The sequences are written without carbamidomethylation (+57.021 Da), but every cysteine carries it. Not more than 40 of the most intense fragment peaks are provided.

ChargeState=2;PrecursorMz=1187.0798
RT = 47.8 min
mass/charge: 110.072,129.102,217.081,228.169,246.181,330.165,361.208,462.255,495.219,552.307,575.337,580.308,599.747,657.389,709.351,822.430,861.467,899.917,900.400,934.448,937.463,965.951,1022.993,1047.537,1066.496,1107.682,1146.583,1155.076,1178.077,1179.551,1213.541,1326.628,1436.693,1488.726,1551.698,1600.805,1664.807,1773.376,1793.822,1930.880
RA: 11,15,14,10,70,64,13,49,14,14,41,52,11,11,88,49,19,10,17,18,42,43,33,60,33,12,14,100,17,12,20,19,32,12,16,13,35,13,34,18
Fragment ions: 1155.076 precursor-CH4SO(2+); 709.351 b6; 246.181 y2; 330.165 b3; 1047.537 y10; 580.308 b5; 462.255 y4; 822.430 b7; 965.951 y17(2+); 937.463 b8; 575.337 y5; 1664.807 y15; 1793.822 y16; 1066.496 b9; 1436.693 y13; 1213.541 b10; 861.467 y8; 1326.628 b11; 1930.880 y17; 1178.077 precursor-H2O(2+); 1551.698 y14; 129.102 y1-H2O; 495.219 int HELD; 217.081 b2; 1600.805 y15-CH4SO; 361.208 y3; 110.072 imm H; 899.917 b16(2+); 228.169 y2-H2O
Top candidate: SEIIHELDEM[+15.9949]IGETNALTDVK - confident, 99%
Modifications: oxidation on M10
Elemental formula: C100H165N25O39S
Theoretical neutral mass: 2372.1417 Da
Error: +1.4 ppm
Explained intensity: 86%
Protein match: Tektin-3 (TEKT3, Q9BXF9)
Location: 158-178
Protein's organism: Homo sapiens
Measured neutral mass: 2372.145 Da
Order not fixed by the main ion series: S1-E2, G12-E13, T14-A16, V20-K21

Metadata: The sample under study is from Homo sapiens. The enzyme used for digestion was trypsin. These are HCD spectra.